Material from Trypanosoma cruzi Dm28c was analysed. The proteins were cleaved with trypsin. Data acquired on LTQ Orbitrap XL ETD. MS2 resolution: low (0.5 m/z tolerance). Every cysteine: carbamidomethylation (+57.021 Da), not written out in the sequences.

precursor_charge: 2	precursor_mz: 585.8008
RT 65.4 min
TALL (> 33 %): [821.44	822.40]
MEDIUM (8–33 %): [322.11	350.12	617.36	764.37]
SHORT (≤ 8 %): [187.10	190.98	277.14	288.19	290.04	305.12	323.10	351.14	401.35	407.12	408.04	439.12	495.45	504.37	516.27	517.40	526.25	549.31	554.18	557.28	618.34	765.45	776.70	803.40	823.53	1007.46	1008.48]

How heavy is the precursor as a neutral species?
M = (m/z − 1.00728) × 2 = 1169.587 Da.

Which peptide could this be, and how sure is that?
YWGFTDILR
Est. probability: 99%
Alternatives: none in contention

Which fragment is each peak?
y2 = 288.19 | a2 = 322.11 | b2 = 350.12 | b2 13C = 351.14 | y3 = 401.35 | b3 = 407.12 | b3 13C = 408.04 | y8++ = 504.37 | y4 = 516.27 | y4 13C = 517.40 | a4 = 526.25 | b4 = 554.18 | y5 = 617.36 | y5 13C = 618.34 | y6 = 764.37 | y6 13C = 765.45 | y7-H2O = 803.40 | y7 = 821.44 | y7 13C = 822.40 | y8 = 1007.46